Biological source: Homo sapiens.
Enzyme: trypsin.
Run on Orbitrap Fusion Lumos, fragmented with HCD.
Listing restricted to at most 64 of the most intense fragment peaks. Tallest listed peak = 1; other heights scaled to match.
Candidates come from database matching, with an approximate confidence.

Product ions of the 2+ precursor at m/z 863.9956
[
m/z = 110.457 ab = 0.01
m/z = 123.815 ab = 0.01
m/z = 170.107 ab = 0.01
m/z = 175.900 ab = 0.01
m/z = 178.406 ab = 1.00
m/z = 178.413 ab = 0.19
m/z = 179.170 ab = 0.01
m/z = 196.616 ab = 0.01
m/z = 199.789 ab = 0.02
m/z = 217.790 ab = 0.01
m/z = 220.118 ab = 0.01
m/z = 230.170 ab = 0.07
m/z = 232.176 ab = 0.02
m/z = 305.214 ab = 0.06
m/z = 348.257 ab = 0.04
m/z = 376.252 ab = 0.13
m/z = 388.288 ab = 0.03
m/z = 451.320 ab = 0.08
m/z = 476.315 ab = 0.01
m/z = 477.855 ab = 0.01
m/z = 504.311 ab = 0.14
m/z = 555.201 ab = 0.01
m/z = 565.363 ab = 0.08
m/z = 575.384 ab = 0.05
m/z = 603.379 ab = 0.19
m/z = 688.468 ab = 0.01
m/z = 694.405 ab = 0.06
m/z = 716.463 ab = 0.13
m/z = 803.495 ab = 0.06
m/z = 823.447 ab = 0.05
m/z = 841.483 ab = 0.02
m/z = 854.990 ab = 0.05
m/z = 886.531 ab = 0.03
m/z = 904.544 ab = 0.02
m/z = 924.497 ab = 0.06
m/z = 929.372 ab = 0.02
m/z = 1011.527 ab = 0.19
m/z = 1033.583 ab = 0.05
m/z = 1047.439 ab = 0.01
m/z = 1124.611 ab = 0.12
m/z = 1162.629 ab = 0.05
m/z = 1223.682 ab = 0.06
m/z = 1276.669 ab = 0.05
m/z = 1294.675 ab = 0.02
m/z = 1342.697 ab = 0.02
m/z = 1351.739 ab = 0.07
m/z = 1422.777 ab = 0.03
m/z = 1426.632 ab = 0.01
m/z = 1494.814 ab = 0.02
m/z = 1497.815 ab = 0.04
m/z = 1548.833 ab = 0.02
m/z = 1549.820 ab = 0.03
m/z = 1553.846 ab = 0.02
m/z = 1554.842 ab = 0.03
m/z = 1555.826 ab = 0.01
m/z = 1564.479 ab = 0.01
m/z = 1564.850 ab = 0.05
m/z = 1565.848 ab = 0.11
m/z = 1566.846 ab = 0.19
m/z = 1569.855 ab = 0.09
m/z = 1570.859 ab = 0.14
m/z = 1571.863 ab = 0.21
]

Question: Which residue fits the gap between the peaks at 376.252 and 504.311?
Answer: That is a gap of 128.059, so it matches glutamine (Q) (residue mass 128.059).

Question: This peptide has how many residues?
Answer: A total of 10 residues.

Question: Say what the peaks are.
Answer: y1 +K(+304.21) 451.320; y2 +N 565.363; y3 +E 694.405; y4 +E 823.447; y5 +T 924.497; y6 +S 1011.527; y7 +I 1124.611; y8 +V 1223.682; y9 +Q 1351.739; b1 +(+304.21)-A 376.252; b2 +Q 504.311; b3 +V 603.379; b4 +I 716.463; b5 +S 803.495; b6 +T 904.544; b7 +E 1033.583; b8 +E 1162.629; b9 +N 1276.669; b6-H2O 886.531; a1 348.257; a2 476.315; a3 575.384; a4 688.468; parent-H2O++ 854.990; cleaved tag 305.214

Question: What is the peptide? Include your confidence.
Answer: (+304.21)-AQVISTEENK(+304.21) [0.99]

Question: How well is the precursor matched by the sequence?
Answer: We calculate m/z 863.9952, so the error is +0.5 ppm.